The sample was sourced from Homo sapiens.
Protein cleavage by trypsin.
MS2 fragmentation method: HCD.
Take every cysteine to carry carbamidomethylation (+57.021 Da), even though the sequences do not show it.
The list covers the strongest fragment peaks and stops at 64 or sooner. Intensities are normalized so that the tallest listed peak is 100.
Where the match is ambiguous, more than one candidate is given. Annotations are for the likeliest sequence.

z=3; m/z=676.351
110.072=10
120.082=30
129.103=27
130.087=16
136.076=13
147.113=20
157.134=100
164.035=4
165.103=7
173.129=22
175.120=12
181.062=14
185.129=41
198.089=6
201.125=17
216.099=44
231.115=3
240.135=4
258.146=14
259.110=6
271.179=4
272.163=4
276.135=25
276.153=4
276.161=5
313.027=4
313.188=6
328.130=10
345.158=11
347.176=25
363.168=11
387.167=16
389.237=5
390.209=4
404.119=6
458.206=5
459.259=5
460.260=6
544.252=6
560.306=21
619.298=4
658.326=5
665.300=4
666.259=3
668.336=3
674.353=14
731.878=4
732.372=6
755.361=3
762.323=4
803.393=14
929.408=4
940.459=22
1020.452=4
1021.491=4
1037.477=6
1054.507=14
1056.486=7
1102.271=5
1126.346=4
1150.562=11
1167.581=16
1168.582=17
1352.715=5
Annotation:
y1	147.113
y2	276.153
y3	389.237
y5	560.306
y6	674.353
y7	803.393
y8	940.459
y9	1054.507
y10	1167.581
b2	185.129
b3	272.163
b12	1352.715
y1-H2O	129.103
y1-NH3	130.087
y2-H2O	258.146
y9-NH3	1037.477
y10-NH3	1150.562
y13-NH3++	731.878
b6-NH3	658.326
b12-NH3++	668.336
a2	157.134
int LS-CO	173.129
int SQ-H2O	198.089
int LS	201.125
int SQ	216.099
int QF	276.135
int QAI	313.188
int SQF-H2O	345.158
int FQA	347.176
int SQF	363.168
int FQAI	460.260
imm(H)	110.072
imm(F)	120.082
y10 isotope	1168.582
Peptide: ALSQFQAILNHENGNLEK as its M+1 isotope
Confidence: 0.75
Not ruled out: ALSQFQ(+0.98)AILNHENGNLEK 0.10
Deamidation and a 13C precursor both add about 1 Da.
From protein: TRPM8 channel-associated factor 2 (TCAF2, A6NFQ2); Measured neutral mass: 2026.031 Da (M+1 peak)